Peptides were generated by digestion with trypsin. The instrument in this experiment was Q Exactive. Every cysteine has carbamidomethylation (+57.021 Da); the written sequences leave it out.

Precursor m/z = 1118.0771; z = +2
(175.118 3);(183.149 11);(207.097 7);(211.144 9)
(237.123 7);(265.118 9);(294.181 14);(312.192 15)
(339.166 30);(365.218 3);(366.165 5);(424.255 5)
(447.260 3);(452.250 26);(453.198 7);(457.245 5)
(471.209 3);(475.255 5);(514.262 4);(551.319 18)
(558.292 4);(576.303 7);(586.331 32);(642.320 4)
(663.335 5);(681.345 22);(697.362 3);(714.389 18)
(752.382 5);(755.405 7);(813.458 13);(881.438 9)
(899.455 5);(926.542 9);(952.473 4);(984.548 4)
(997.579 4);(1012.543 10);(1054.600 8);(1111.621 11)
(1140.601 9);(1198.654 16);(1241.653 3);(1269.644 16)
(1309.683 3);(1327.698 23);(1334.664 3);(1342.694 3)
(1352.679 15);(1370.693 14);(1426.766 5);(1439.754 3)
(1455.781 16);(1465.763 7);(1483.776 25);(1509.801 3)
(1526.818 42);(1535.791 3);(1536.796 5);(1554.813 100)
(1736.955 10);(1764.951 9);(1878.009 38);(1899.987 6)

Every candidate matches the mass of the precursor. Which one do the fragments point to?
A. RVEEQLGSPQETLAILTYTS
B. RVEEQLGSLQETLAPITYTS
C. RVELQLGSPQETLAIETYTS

Candidate B.

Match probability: 99%
Assigned peaks: 207.097: y2, 294.181: int. PIT-H2O, 312.192: int. PIT, 366.165: int. TYT, 453.198: y4-H2O, 471.209: y4, 475.255: int. PITY, 514.262: b4, 576.303: int. PITYT, 642.320: b5, 663.335: y6-H2O, 681.345: y6, 752.382: y7, 755.405: b6, 899.455: b8, 984.548: a9, 1012.543: b9, 1140.601: b10, 1241.653: a11, 1269.644: b11, 1342.694: a12, 1352.679: b12-H2O, 1370.693: b12, 1455.781: a13, 1465.763: b13-H2O, 1483.776: b13, 1526.818: a14, 1536.796: b14-H2O, 1554.813: b14, 1736.955: a16, 1764.951: b16